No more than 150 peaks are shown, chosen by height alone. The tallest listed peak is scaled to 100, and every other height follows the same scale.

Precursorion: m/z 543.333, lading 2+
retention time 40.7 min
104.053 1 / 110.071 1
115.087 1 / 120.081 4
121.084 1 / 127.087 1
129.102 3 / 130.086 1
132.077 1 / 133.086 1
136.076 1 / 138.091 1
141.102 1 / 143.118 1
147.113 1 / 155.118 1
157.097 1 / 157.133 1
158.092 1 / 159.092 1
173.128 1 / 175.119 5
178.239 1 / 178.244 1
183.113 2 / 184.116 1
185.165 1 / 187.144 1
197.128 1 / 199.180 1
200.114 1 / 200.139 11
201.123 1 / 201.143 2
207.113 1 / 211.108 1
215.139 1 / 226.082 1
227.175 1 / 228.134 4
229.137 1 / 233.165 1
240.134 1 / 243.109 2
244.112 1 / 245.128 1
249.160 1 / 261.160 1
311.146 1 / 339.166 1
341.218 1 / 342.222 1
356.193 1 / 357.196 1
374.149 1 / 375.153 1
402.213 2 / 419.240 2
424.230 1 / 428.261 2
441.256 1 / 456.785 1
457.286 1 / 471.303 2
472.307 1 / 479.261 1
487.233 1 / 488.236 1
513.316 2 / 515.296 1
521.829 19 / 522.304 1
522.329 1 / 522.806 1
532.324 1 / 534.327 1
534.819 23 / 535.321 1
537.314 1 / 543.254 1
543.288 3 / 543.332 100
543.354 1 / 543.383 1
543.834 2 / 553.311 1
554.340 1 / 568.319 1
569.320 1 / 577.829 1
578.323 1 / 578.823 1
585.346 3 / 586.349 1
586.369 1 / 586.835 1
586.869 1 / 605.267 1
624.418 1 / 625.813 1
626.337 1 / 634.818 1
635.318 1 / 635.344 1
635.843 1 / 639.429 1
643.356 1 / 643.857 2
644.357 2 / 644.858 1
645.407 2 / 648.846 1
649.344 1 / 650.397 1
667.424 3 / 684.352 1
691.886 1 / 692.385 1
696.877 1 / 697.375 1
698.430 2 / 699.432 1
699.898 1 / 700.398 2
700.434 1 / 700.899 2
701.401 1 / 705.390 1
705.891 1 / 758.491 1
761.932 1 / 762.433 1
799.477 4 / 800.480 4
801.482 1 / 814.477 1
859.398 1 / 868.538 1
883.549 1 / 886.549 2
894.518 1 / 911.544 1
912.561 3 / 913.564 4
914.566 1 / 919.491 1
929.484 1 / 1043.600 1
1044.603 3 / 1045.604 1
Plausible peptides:
* (carb)-RQILLPFR - strong
Modified residues: carbamylation on the N-terminus; Theoretical neutral mass: 1084.6505 Da; Share of listed intensity explained: 52%; Observed mass: 1084.651 Da; Order not fixed by the main ion series: P6-F7
Fragment assignments:
F immonium 120.081
F immonium isotope 121.084
y1-NH3 158.092
y1 175.119
b1 200.114
b2-NH3 311.146
y3-NH3 402.213
y3 419.240
b3-NH3 424.230
b3 441.256
y4-NH3 515.296
y4 532.324
prec-H2O++ 534.327
prec-NH3++ 534.819
prec-NH3++ isotope 535.321
b4-NH3 537.314
prec++ 543.332
prec++ isotope 543.834
b4 554.340
a5 639.429
y5 645.407
b5-NH3 650.397
b5 667.424
y6 758.491
a7 883.549
y7 886.549
b7-NH3 894.518
b7 911.544

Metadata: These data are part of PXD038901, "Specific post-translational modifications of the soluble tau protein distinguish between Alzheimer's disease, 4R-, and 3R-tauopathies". Origin (species): Homo sapiens. Sample conditions: material: post mortem brain cortex. Enzyme used for proteolysis: trypsin. The fragmentation method was HCD, and the measurements were made on Orbitrap Fusion Lumos.